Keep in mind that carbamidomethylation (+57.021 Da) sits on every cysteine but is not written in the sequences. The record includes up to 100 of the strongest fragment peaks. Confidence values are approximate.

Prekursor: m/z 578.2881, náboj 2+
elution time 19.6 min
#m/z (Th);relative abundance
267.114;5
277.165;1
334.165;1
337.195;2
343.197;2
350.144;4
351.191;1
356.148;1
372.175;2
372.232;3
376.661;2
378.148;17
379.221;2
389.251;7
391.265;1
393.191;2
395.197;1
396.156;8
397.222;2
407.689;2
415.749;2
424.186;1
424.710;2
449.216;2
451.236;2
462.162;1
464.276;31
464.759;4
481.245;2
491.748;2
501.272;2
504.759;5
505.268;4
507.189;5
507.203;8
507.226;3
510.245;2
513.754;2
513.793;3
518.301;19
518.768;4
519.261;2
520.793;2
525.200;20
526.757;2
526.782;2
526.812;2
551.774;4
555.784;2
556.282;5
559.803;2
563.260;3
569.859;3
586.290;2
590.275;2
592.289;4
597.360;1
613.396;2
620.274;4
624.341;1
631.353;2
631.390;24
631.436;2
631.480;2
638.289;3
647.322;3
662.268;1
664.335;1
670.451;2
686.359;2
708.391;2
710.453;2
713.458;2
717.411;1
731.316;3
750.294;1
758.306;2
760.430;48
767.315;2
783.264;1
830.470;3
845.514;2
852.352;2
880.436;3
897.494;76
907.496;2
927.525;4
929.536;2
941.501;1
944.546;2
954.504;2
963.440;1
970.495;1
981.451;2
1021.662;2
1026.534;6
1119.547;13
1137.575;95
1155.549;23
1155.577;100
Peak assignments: 389.251 is y3 +LTR, 518.301 is y4 +E, 631.390 is y5 +L, 760.430 is y6 +E, 897.494 is y7 +H, 1026.534 is y8 +E, 396.156 is b3 +EEH, 525.200 is b4 +E, 638.289 is b5 +L, 767.315 is b6 +E, 981.451 is b8 +LT, 372.232 is y3-NH3, 501.272 is y4-NH3, 504.759 is y8-H2O^2, 378.148 is b3-H2O, 507.189 is b4-H2O, 620.274 is b5-H2O, 963.440 is b8-H2O, 1155.577 is precursor
Match: EEHELELTR [very high, 99%]
Modifications: none
Molecular formula: C48H78N14O19
Precursor error: +4.2 ppm
Bonds covered: 7 of 8
Neutral mass: 1154.562 Da
Residues the ladder does not order: L7-T8

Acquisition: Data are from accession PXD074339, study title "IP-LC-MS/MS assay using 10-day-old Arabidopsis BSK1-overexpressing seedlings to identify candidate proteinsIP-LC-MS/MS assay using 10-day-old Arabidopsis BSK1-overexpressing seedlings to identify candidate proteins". Origin (species): Arabidopsis thaliana. Sample conditions: material: seedlings; time: 10 days; extract: anti-GFP immunoprecipitation. For digestion, trypsin was used. The instrument was timsTOF Pro, and the fragmentation method was CID.